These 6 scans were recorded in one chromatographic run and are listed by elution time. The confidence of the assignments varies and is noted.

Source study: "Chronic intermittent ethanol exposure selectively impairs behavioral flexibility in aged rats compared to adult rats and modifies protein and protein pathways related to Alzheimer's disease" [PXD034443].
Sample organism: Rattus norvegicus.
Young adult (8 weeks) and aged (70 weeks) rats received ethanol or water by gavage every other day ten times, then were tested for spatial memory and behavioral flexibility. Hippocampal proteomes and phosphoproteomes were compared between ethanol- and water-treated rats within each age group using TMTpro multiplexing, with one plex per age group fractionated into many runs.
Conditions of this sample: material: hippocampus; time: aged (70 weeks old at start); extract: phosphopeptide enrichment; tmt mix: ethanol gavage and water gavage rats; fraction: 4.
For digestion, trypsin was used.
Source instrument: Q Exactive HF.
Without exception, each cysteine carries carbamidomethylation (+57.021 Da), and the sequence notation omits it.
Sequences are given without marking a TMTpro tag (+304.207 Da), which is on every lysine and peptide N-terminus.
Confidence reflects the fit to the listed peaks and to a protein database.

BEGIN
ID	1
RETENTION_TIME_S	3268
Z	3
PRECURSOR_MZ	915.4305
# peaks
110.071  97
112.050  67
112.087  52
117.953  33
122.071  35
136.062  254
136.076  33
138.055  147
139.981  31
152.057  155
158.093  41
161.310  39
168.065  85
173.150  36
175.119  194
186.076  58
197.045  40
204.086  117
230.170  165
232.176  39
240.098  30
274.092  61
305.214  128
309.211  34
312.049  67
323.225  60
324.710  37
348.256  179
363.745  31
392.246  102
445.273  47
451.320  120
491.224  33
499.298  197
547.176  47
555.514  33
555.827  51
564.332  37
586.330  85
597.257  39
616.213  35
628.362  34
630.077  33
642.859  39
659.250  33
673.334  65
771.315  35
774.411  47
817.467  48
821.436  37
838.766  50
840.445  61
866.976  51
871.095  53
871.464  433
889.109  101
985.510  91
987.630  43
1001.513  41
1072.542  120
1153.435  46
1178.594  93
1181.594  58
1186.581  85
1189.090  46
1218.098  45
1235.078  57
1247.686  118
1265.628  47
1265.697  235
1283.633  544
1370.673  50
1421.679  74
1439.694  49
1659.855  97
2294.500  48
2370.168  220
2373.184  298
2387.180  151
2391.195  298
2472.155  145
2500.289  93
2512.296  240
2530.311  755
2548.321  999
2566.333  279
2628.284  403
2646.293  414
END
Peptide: SS[Phospho]SKES[Phospho]SPNSNPSTSPGGIR (25%); or SS[Phospho]SKESS[Phospho]PNSNPSTSPGGIR (20%); or SSSKES[Phospho]S[Phospho]PNSNPSTSPGGIR (15%); or SSS[Phospho]KES[Phospho]SPNSNPSTSPGGIR (15%); or another sequence or form (25%)
The doubt is over which residue is modified.
Fragment annotation (first sequence):
- imm(R-NH3), 112.087
- y1-NH3, 158.093
- y1, 175.119
- whole tag, 305.214
- b1, 392.246
- y5, 499.298
- y6, 586.330
- y8, 774.411
- y9, 871.464
- y10, 985.510
- y11, 1072.542
- y12, 1186.581
- y13-H2O, 1265.628
- y13, 1283.633
- y14, 1370.673
- y15-H3PO4, 1439.694

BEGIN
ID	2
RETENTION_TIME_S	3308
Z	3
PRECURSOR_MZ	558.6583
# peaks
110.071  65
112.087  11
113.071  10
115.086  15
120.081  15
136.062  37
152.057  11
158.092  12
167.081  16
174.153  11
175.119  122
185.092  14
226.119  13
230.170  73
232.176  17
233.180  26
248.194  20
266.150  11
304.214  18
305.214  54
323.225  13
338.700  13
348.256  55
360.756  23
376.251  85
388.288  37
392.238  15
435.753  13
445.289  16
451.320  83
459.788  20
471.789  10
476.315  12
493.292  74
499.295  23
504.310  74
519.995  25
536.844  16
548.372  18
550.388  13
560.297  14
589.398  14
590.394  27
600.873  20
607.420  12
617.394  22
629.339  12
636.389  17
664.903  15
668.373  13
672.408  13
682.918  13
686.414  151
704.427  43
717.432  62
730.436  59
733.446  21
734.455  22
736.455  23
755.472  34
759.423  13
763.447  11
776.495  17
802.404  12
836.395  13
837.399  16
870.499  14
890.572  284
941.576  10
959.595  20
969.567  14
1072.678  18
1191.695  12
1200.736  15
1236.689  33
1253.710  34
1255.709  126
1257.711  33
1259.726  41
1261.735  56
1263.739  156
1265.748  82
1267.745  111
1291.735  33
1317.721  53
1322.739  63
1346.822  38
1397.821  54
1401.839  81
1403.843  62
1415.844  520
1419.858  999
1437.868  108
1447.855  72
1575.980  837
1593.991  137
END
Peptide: AQLS[Phospho]PSVKR (99%)
Fragment annotation:
- imm(R-NH3), 112.087
- y1-NH3, 158.092
- y1, 175.119
- y2²⁺, 304.214
- whole tag, 305.214
- a1, 348.256
- b1, 376.251
- a2, 476.315
- b2, 504.310
- y7-H3PO4²⁺, 536.844
- a3, 589.398
- y2-NH3, 590.394
- y8-H3PO4²⁺, 600.873
- y2, 607.420
- b3, 617.394
- b4-H3PO4, 686.414
- y4-NH3, 776.495
- b6-H3PO4, 870.499
- y5, 890.572
- y6-H3PO4, 959.595
- b7-H3PO4, 969.567
- y7-H3PO4, 1072.678
- y8-H3PO4, 1200.736

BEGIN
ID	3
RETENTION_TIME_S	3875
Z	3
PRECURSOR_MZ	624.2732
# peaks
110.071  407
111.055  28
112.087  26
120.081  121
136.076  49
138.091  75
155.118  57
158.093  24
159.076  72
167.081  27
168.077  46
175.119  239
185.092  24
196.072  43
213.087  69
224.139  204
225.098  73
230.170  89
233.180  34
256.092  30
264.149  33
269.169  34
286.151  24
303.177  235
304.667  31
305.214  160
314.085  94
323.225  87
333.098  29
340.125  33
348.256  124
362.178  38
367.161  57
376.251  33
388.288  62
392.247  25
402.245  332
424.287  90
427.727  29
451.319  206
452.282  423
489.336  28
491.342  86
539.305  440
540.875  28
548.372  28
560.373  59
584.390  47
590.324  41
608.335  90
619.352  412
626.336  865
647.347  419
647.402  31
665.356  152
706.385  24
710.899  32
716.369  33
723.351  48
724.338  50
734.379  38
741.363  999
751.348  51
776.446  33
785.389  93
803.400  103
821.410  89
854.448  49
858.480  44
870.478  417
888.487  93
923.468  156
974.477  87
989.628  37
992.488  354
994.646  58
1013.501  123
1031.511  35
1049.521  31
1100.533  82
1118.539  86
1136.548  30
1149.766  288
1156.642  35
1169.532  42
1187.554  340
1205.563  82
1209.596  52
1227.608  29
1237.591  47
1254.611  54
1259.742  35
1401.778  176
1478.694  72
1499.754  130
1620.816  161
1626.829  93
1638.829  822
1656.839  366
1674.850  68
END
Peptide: FSS[Phospho]GSS[Phospho]IDSHVQR (65%); or FS[Phospho]SGSS[Phospho]IDSHVQR (25%)
The doubt is over which residue is modified.
Fragment annotation (first sequence):
- imm(H), 110.071
- imm(R-NH3), 112.087
- imm(F), 120.081
- y1-NH3, 158.093
- y1, 175.119
- y2-NH3, 286.151
- y2, 303.177
- y5-H2O²⁺, 304.667
- whole tag, 305.214
- internal DSH, 340.125
- y6-H2O²⁺, 362.178
- y3, 402.245
- a1, 424.287
- y7²⁺, 427.727
- b1, 452.282
- b3-H3PO4, 608.335
- y5, 626.336
- b4-H3PO4, 665.356
- y6-H2O, 723.351
- y6-NH3, 724.338
- y6, 741.363
- y7, 854.448
- y8-H3PO4, 923.468

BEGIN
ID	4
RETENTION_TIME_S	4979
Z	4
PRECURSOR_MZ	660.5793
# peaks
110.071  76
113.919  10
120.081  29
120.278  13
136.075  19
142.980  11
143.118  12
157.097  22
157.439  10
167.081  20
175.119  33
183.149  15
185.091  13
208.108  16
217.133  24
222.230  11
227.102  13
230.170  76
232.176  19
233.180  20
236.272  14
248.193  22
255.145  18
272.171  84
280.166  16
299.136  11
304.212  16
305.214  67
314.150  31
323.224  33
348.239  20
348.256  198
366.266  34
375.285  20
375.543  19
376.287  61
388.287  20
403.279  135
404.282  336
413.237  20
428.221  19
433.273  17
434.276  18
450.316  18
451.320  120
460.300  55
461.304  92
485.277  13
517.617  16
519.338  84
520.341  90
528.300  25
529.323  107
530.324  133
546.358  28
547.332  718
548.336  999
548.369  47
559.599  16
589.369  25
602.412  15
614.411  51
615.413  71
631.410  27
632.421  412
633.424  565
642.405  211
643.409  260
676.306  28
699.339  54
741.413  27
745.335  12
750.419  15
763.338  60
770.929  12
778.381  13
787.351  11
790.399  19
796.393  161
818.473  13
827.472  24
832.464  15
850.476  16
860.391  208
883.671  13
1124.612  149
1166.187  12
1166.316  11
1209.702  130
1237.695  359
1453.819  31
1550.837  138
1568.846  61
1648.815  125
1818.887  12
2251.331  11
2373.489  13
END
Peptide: ELTNRHS[Phospho]LPFSLPSQM[Oxidation]EPR (95%)
Fragment annotation:
- imm(H), 110.071
- imm(F), 120.081
- y1, 175.119
- y2-NH3, 255.145
- y2, 272.171
- whole tag, 305.214
- b6²⁺, 528.300
- y5, 676.306
- y6-CH4SO, 699.339
- b10-H3PO4²⁺, 741.413
- y6, 763.338
- b10²⁺, 790.399
- y7-CH4SO, 796.393
- y7, 860.391
- b7-H3PO4, 1124.612
- b8-H3PO4, 1237.695
- b11-H3PO4, 1568.846
- b11-H2O, 1648.815

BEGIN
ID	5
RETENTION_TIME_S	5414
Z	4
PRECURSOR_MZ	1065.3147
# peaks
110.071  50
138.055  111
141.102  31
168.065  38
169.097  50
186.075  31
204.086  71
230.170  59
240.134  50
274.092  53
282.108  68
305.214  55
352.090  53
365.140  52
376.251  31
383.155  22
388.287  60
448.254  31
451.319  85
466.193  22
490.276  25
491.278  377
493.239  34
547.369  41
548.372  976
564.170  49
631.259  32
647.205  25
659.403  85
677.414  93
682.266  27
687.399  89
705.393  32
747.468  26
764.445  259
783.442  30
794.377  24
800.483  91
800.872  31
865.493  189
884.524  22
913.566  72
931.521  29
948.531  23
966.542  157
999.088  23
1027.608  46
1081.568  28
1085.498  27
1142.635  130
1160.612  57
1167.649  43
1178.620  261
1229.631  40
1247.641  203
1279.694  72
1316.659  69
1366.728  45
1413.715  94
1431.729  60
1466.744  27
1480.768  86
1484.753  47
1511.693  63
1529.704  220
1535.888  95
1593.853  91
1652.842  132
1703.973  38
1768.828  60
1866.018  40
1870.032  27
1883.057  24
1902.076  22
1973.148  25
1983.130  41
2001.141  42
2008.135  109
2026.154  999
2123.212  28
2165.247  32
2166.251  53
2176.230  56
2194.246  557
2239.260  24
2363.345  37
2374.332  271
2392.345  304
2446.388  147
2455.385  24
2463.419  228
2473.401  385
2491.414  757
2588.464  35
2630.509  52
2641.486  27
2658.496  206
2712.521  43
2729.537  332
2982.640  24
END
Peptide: ADPVLLNNHSNLKPAPTVPAAPSS[Phospho]PDTTSEPK (95%)
Fragment annotation:
- imm(H), 110.071
- internal PA-CO, 141.102
- internal PA, 169.097
- internal PAA, 240.134
- whole tag, 305.214
- internal PSS[Phospho], 352.090
- b1, 376.251
- y1, 451.319
- b2, 491.278
- y2, 548.372
- internal PSS[Phospho]PD, 564.170
- internal PDTTSE, 631.259
- y3-H2O, 659.403
- y3, 677.414
- b4, 687.399
- internal SNLK, 747.468
- y4, 764.445
- b5, 800.483
- y12²⁺, 800.872
- y5, 865.493
- b6, 913.566
- y6-H2O, 948.531
- y6, 966.542
- b7, 1027.608
- y7, 1081.568
- y8-H2O, 1160.612
- y8, 1178.620
- y9-H3PO4, 1247.641
- y11-H3PO4, 1431.729
- y11-H2O, 1511.693
- y11, 1529.704
- y14, 1768.828
- b13-NH3, 2008.135
- b15-NH3, 2176.230
- b17-NH3, 2374.332
- b18-NH3, 2473.401
- a20, 2630.509
- b20-NH3, 2641.486
- b20, 2658.496
- b21-NH3, 2712.521
- b21, 2729.537
- b24-H3PO4, 2982.640

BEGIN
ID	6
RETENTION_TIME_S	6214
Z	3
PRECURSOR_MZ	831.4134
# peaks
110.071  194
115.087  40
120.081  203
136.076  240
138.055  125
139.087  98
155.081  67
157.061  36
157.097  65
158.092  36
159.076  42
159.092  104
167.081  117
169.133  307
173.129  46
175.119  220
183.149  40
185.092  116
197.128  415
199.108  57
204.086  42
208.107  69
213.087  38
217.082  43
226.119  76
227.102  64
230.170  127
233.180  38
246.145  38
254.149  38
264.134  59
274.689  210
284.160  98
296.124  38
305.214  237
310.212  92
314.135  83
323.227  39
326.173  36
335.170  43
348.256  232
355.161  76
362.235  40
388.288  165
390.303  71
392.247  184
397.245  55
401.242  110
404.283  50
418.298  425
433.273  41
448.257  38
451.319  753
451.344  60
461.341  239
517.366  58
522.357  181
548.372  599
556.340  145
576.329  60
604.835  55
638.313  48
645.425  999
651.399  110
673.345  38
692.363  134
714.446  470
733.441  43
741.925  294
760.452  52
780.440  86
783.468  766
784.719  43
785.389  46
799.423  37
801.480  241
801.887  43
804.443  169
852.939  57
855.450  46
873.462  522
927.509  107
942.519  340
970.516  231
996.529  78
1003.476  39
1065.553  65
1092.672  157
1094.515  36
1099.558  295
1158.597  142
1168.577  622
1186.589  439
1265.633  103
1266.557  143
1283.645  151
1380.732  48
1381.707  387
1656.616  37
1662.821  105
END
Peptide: SPSDLS[Phospho]PESPVLSS[Phospho]PPK (95%)
Fragment annotation:
- y2²⁺, 274.689
- internal SPV, 284.160
- internal PES-H2O, 296.124
- whole tag, 305.214
- internal PVL, 310.212
- internal PES, 314.135
- b1, 392.247
- internal SPVL, 397.245
- y5-H3PO4²⁺, 401.242
- y1, 451.319
- y2, 548.372
- b3, 576.329
- y8²⁺, 604.835
- y3, 645.425
- b4-H2O, 673.345
- y4-H3PO4, 714.446
- y5-H3PO4, 801.480
- b5, 804.443
- b6-H3PO4, 873.462
- b7-H3PO4, 970.516
- b8-H3PO4, 1099.558
- b9-H3PO4, 1186.589
- b9-H2O, 1266.557
- b10-H3PO4, 1283.645